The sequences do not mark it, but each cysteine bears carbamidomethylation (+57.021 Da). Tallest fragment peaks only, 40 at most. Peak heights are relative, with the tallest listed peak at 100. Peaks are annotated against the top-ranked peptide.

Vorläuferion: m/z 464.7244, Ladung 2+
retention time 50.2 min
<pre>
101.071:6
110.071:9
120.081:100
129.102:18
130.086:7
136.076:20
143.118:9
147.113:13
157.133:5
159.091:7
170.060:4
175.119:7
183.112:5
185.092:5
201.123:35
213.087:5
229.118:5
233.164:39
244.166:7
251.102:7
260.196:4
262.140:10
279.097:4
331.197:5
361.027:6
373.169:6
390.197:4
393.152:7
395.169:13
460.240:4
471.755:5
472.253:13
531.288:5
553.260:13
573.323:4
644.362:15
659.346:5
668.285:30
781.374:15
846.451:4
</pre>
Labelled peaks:
y1 +K 147.113
y2 +D 262.140
y3 +Q 390.197
y4 +Y 553.260
y5 +D 668.285
y6 +L 781.374
y1-H2O 129.102
y1-NH3 130.086
y3-NH3 373.169
a2 233.164
int(LD-CO) 201.123
int(LD) 229.118
int(DY-CO) 251.102
int(DY) 279.097
Imm-Q 101.071
Imm-F 120.081
Imm-Y 136.076
Possible sequences:
- FLDYQDK - high
Molecular formula: C43H61N9O14
Precursor error: +0.5 ppm
Bond coverage: 6 of 6
Precursor neutral mass: 927.434 Da
Order not fixed by the main ion series: none

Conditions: Peptides were produced with trypsin as the protease. The instrument was Q Exactive HF, and the fragmentation method was HCD.